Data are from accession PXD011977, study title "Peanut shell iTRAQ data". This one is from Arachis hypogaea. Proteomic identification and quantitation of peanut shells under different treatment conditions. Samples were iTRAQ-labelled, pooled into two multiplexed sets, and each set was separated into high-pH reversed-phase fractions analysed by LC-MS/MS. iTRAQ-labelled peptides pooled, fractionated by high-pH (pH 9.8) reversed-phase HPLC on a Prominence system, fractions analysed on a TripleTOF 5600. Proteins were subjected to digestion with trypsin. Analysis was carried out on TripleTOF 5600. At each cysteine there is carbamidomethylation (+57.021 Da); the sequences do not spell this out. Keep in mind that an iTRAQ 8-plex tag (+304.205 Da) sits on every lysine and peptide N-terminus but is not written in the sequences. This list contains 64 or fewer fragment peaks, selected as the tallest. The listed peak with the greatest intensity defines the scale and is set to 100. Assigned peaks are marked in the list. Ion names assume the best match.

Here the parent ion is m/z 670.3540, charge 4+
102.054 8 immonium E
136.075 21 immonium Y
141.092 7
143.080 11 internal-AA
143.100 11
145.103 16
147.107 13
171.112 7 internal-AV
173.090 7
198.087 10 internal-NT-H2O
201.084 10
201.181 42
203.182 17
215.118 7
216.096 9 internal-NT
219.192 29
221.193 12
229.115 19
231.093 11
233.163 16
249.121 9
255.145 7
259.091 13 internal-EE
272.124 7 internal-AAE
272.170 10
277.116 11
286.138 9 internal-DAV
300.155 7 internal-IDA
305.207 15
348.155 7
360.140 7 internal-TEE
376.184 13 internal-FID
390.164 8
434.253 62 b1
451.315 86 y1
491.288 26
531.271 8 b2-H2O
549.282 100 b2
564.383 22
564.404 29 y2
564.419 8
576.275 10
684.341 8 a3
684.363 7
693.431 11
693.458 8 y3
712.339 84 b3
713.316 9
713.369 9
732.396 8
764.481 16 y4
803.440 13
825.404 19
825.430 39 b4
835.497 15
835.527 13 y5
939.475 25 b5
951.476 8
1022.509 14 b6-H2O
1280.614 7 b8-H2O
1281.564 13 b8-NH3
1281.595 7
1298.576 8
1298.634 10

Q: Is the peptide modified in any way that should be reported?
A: Yes. What should be reported: deamidation on N2.

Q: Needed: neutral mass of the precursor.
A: Subtract 1.00728 from the m/z and multiply the result by 4: 2677.387 Da.

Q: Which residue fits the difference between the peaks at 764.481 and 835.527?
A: The residue mass of alanine (A) is 71.037, which matches the gap of 71.046.

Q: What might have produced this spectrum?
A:
1) EN[+0.9840]YLNTEEFIDAVAAELK, 99%

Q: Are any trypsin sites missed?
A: None present.

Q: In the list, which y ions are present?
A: y1, y2, y3, y4 and y5.